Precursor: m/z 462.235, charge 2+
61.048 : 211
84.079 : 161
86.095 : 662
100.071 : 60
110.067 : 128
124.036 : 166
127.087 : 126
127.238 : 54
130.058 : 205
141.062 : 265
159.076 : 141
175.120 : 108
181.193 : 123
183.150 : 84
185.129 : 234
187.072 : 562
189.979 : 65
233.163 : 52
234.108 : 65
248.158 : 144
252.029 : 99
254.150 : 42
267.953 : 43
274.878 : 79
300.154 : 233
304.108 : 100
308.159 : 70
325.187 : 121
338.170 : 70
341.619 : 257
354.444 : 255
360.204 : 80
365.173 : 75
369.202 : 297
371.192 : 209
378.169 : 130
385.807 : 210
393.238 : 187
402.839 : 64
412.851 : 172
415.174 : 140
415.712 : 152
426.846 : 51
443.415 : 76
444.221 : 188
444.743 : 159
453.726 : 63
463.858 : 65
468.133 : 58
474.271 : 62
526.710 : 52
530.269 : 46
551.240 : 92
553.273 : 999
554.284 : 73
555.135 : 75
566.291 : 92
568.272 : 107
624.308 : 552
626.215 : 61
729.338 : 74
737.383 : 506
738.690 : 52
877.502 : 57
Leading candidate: GELASQYR 90%
PTMs: none | Elemental formula: C39H62N12O14 | Calculated monoisotopic mass: 922.4508 Da | Backbone bonds with an ion: 4 of 7 | Protein: Formate dehydrogenase, mitochondrial (L484_008428, W9SX88) | Location: 376-383 | Peptide ends: one end was not made by the enzyme
Marked peaks:
61.048 : 211 <?>
84.079 : 161 <?>
86.095 : 662 <L/I immonium>
100.071 : 60 <?>
110.067 : 128 <?>
124.036 : 166 <?>
127.087 : 126 <?>
127.238 : 54 <?>
130.058 : 205 <?>
141.062 : 265 <?>
159.076 : 141 <a2>
175.120 : 108 <y1>
181.193 : 123 <?>
183.150 : 84 <?>
185.129 : 234 <internal LA>
187.072 : 562 <b2>
189.979 : 65 <?>
233.163 : 52 <?>
234.108 : 65 <?>
248.158 : 144 <?>
252.029 : 99 <?>
254.150 : 42 <?>
267.953 : 43 <?>
274.878 : 79 <?>
300.154 : 233 <b3>
304.108 : 100 <?>
308.159 : 70 <?>
325.187 : 121 <?>
338.170 : 70 <?>
341.619 : 257 <?>
354.444 : 255 <?>
360.204 : 80 <?>
365.173 : 75 <?>
369.202 : 297 <y6^2+>
371.192 : 209 <b4>
378.169 : 130 <?>
385.807 : 210 <?>
393.238 : 187 <?>
402.839 : 64 <?>
412.851 : 172 <?>
415.174 : 140 <?>
415.712 : 152 <?>
426.846 : 51 <?>
443.415 : 76 <?>
444.221 : 188 <?>
444.743 : 159 <?>
453.726 : 63 <parent-NH3^2+>
463.858 : 65 <?>
468.133 : 58 <?>
474.271 : 62 <?>
526.710 : 52 <?>
530.269 : 46 <?>
551.240 : 92 <?>
553.273 : 999 <y4>
554.284 : 73 <?>
555.135 : 75 <?>
566.291 : 92 <?>
568.272 : 107 <b6-H2O>
624.308 : 552 <y5>
626.215 : 61 <?>
729.338 : 74 <?>
737.383 : 506 <y6>
738.690 : 52 <?>
877.502 : 57 <?>

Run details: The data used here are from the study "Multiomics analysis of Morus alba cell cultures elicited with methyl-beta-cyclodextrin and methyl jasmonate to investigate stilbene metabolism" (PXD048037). Organism of origin: Morus alba. Sample details: material: suspension culture cells; extract: total protein, phenol extraction, tryptic digest. Proteins were cut into peptides with trypsin. Fragmentation by CID; spectra measured on 6550 iFunnel Q-TOF LC/MS.